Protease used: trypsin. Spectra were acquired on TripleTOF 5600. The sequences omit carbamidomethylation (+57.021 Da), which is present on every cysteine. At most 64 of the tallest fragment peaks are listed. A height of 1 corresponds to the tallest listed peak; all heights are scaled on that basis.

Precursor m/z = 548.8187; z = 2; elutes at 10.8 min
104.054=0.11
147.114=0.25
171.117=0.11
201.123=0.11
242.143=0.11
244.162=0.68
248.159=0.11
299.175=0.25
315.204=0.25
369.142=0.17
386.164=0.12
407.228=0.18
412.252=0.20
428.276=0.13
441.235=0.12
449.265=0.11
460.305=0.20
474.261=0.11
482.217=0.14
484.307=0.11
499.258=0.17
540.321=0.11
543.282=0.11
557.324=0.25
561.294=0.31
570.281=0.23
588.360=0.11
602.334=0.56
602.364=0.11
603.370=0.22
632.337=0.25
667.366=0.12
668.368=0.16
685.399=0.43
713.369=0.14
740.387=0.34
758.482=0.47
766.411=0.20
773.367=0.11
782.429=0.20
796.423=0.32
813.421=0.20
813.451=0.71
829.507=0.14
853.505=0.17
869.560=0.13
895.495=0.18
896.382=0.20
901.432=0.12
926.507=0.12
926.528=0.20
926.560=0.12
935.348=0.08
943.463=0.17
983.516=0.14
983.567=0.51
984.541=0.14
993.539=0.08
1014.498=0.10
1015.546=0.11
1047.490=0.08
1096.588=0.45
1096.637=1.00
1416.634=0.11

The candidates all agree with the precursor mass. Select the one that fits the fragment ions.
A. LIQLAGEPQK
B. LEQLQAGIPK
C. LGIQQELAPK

The answer is C. The b and y ion matches total 2 for A, 4 for B and 12 for C.

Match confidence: very high
Assigned peaks: 1096.637 is prec, 813.451 is y7, 244.162 is y2, 983.567 is y9, 685.399 is y6, 796.423 is y7-NH3, 147.114 is y1, 557.324 is y5, 315.204 is y3, 926.528 is y8, 782.429 is b7, 412.252 is b4, 407.228 is y7++, 668.368 is y6-NH3, 667.366 is y6-H2O, 540.321 is b5